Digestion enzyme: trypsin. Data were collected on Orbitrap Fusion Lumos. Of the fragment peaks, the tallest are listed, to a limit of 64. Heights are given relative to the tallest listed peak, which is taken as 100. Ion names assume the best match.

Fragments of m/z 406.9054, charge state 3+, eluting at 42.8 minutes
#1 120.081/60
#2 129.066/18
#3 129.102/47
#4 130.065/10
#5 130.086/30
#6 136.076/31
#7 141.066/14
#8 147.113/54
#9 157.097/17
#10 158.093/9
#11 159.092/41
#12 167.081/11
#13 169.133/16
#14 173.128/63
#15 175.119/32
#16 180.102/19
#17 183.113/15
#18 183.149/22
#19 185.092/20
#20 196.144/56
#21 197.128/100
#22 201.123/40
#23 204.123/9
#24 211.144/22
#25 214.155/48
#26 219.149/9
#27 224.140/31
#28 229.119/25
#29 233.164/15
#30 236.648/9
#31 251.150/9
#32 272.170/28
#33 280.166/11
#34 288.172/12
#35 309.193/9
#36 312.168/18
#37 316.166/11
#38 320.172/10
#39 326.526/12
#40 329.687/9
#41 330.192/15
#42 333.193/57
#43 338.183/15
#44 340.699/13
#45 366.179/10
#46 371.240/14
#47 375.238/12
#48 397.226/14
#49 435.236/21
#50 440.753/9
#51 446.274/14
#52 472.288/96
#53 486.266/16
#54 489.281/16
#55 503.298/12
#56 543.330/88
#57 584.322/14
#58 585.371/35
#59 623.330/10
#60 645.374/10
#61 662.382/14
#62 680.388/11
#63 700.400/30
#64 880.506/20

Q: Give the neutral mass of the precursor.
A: The expression (m/z − 1.00728) × 3 evaluates to 1217.694 Da.

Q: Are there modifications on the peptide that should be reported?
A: Nope.

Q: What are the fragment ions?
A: y1 +K at 147.113; y2 +W at 333.193; y3 +L at 446.274; y4 +P at 543.330; y4²⁺ at 272.170; y5 +H at 680.388; y5²⁺ at 340.699; y7 +SL at 880.506; y7²⁺ at 440.753; y8²⁺ +P at 489.281; y8³⁺ at 326.526; y1-H2O at 129.102; y1-NH3 at 130.086; y2-NH3 at 316.166; b2-H2O at 224.140; b6-H2O²⁺ at 329.687; a2 at 214.155; int SLH-H2O at 320.172; int SLH at 338.183; int PLW at 397.226; int PSLH at 435.236; int PSLHPL at 645.374; immonium W at 159.092

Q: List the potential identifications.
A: QLPSLHPLWK
Estimated confidence: secure, 99%